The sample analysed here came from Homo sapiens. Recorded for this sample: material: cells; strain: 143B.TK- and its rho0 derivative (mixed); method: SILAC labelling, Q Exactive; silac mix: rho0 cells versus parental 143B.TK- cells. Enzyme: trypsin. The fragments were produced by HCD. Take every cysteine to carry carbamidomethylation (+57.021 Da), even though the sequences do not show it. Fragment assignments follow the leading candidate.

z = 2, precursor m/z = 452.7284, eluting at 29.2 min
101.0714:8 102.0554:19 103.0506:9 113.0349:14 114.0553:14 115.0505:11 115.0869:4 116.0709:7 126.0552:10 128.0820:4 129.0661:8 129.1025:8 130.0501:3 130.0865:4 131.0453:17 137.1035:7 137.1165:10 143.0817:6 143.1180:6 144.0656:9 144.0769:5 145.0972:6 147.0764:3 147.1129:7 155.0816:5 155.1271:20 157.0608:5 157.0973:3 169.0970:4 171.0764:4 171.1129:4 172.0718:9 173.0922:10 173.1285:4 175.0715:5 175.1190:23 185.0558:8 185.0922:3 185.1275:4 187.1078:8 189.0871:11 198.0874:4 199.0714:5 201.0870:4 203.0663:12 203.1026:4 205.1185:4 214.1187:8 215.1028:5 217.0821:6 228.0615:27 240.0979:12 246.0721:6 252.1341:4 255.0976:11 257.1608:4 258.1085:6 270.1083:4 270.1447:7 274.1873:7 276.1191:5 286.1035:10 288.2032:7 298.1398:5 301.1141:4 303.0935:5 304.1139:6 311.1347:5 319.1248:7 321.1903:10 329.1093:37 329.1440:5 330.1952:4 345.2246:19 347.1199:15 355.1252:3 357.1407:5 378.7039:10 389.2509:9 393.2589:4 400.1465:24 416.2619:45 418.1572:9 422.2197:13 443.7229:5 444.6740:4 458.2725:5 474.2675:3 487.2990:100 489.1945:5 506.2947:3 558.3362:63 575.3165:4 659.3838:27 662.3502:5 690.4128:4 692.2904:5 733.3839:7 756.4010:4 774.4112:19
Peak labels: 103.0506 [a1]; 115.0869 [internal-AA-CO]; 131.0453 [b1]; 143.0817 [internal-AA]; 143.1180 [internal-AV-CO]; 145.0972 [internal-TA-CO]; 155.0816 [internal-TA-H2O]; 171.1129 [internal-AV]; 173.0922 [internal-TA]; 175.1190 [y1]; 189.0871 [internal-DT-CO]; 199.0714 [internal-DT-H2O]; 214.1187 [internal-AAA]; 217.0821 [internal-DT]; 228.0615 [b2-H2O]; 246.0721 [b2]; 257.1608 [y2-NH3]; 274.1873 [y2]; 319.1248 [a3]; 321.1903 [y7-H2O^2]; 329.1093 [b3-H2O]; 330.1952 [y7^2]; 345.2246 [y3]; 347.1199 [b3]; 378.7039 [y8-H2O^2]; 400.1465 [b4-H2O]; 416.2619 [y4]; 418.1572 [b4]; 443.7229 [precursor-H2O^2]; 487.2990 [y5]; 489.1945 [b5]; 558.3362 [y6]; 659.3838 [y7]; 756.4010 [y8-H2O]; 774.4112 [y8]
Plausible peptides:
1) (carb)-SDTAAAAVR (99%)
Chemical formula: C35H61N13O15
Calculated monoisotopic mass: 903.4410 Da
Precursor error: +1.4 ppm
Bond coverage: 8 of 8
Source protein: Ubiquitin-like modifier-activating enzyme 1 (UBA1, P22314)
Location: 529-537